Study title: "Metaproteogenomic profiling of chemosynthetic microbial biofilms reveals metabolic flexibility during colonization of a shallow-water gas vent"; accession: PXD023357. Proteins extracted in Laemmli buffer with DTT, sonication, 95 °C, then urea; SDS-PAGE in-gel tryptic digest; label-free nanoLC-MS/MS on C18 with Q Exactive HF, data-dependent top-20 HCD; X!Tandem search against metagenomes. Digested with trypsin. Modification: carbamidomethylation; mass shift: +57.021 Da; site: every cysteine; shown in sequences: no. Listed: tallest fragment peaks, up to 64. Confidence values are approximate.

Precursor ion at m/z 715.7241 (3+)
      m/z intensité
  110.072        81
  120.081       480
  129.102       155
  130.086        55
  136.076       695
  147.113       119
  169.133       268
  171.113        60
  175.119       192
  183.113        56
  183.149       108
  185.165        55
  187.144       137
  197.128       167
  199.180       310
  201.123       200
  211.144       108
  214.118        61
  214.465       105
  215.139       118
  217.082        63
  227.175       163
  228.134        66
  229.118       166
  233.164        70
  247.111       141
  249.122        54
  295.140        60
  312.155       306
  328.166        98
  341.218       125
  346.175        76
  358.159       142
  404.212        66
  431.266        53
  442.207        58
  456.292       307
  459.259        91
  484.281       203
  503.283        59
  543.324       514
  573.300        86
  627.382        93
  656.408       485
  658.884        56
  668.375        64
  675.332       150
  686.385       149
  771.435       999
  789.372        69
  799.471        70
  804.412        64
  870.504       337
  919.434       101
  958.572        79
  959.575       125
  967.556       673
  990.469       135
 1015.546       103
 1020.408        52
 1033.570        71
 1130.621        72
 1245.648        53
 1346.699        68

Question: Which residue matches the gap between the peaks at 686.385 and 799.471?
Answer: Spacing 113.086 -> leucine or isoleucine (L/I), residue mass 113.084.

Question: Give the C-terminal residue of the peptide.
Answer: Arginine (R)

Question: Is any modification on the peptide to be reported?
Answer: No reportable modification.

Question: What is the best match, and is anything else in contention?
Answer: LINPTFITDYPVDISPLAR - 99%

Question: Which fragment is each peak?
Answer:
120.081	imm(F)
136.076	imm(Y)
169.133	internal PV-CO
175.119	y1
183.113	internal IS-H2O
183.149	internal PL-CO
187.144	internal IT-CO
197.128	internal PV
199.180	a2
201.123	internal IS
211.144	internal PL
215.139	internal IT
217.082	internal TD
227.175	b2
228.134	internal IN
229.118	internal DI
249.122	internal TF
312.155	internal PVD
328.166	internal PTF-H2O
341.218	b3
346.175	internal PTF
456.292	y4
459.259	internal PTFI
484.281	y9^2
543.324	y5
656.408	y6
668.375	b6-H2O
675.332	internal PTFITD
686.385	b6
771.435	y7
799.471	b7
870.504	y8
967.556	y9
1015.546	b9
1130.621	y10
1245.648	y11
1346.699	y12

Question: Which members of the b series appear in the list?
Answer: b2, b3, b6, b7 and b9.

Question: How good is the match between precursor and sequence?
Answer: The error is -0.6 ppm relative to the theoretical m/z of 715.7245.

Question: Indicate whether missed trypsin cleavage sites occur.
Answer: No.

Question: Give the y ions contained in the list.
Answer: y1, y4, y5, y6, y7, y8, y9, y10, y11 and y12.